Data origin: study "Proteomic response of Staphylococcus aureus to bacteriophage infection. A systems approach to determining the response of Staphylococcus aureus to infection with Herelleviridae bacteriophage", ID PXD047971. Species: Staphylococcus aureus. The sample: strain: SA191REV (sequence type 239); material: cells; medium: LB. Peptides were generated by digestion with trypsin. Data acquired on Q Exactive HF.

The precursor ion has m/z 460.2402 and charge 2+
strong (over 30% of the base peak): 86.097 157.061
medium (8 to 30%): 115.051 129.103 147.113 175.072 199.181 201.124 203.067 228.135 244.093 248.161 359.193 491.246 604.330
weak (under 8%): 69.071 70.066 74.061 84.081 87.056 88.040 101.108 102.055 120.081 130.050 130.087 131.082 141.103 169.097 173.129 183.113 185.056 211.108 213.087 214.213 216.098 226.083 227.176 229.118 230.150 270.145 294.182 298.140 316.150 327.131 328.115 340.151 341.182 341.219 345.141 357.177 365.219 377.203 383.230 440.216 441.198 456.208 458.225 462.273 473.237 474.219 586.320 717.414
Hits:
1) SDIINETK | 0.99
Modifications: none | Formula: C38H66N10O16 | Monoisotopic mass: 918.4658 Da | Error: +0.0 ppm | Intensity explained: 79% | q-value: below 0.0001 | Order not fixed by the main ion series: S1-D2
Annotation: 74.061 Imm-T; 84.081 Imm-K-NH3; 86.097 Imm-L/I; 87.056 Imm-N; 88.040 Imm-D; 101.108 Imm-K; 102.055 Imm-E; 129.103 y1-H2O; 130.087 y1-NH3; 147.113 y1; 175.072 a2; 185.056 b2-H2O; 199.181 internal II-CO; 201.124 internal DI-CO; 203.067 b2; 216.098 internal NE-CO; 226.083 internal NE-H2O; 227.176 internal II; 228.135 internal IN; 229.118 internal DI; 230.150 y2-H2O; 244.093 internal NE; 248.161 y2; 298.140 b3-H2O; 316.150 b3; 327.131 internal NET-H2O; 341.219 internal IIN; 345.141 internal NET; 357.177 internal INE; 359.193 y3-H2O; 377.203 y3; 458.225 internal INET; 473.237 y4-H2O; 474.219 y4-NH3; 491.246 y4; 586.320 y5-H2O; 604.330 y5; 717.414 y6